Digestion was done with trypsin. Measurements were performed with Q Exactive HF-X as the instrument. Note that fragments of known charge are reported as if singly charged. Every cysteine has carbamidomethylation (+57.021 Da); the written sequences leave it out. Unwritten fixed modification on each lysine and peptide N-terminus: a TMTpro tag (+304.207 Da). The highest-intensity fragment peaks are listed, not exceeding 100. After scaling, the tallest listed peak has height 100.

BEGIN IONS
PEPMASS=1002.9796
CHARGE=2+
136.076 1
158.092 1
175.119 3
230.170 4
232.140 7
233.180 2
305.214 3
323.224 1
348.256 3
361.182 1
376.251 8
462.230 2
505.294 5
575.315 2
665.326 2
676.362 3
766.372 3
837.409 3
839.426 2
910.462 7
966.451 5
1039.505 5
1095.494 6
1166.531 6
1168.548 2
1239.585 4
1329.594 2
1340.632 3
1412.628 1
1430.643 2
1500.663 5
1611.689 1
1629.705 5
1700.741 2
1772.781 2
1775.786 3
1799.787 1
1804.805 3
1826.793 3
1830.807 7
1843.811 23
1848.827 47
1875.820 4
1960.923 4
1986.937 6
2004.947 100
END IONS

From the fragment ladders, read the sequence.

The precursor m/z of 1002.9796 at charge 2+ translates to a neutral mass of 2003.945 Da.

y ladder as read from the C-terminus, with water plus a proton (19.018) as the base:
y1 175.119: +156.101 = R
y2 232.140: +57.021 = G
y3 361.182: +129.042 = E
y4 462.230: +101.048 = T
y5 575.315: +113.085 = L/I
y6 676.362: +101.047 = T
y7 839.426: +163.064 = Y
y8 910.462: +71.036 = A
y9 1039.505: +129.043 = E
y10 1168.548: +129.043 = E
y11 1239.585: +71.037 = A
y12 1340.632: +101.047 = T
y13 1500.663: +160.031 = C(+57.02)
y14 1629.705: +129.042 = E
The gap from the last y ion to the whole peptide (MH+) is 375.25, which corresponds to A with the terminal +304.21

The b series is read from the N-terminus and starts from a proton (1.007):
b1 376.251: +375.244 = A with the terminal +304.21
b2 505.294: +129.043 = E
b3 665.326: +160.032 = C(+57.02)
b4 766.372: +101.046 = T
b5 837.409: +71.037 = A
b6 966.451: +129.042 = E
b7 1095.494: +129.043 = E
b8 1166.531: +71.037 = A
b9 1329.594: +163.063 = Y
b10 1430.643: +101.049 = T

The spectrum is assigned to AECTAEEAYTLTEGR, calculated mass 2003.943 Da. Caveat: nothing in these steps tells L from I.

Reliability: 99%
Fragment annotation: 2004.947 -> prec, 376.251 -> b1, 232.140 -> y2, 910.462 -> y8, 1095.494 -> b7, 1166.531 -> b8, 966.451 -> b6, 1500.663 -> y13, 505.294 -> b2, 1039.505 -> y9, 1629.705 -> y14, 1239.585 -> y11, 837.409 -> b5, 1340.632 -> y12, 175.119 -> y1, 766.372 -> b4, 348.256 -> a1, 676.362 -> y6, 305.214 -> whole tag, 1168.548 -> y10, 665.326 -> b3, 1329.594 -> b9, 462.230 -> y4, 839.426 -> y7, 1430.643 -> b10, 575.315 -> y5, 1412.628 -> b10-H2O, 136.076 -> immonium Y, 158.092 -> y1-NH3, 361.182 -> y3, 1611.689 -> y14-H2O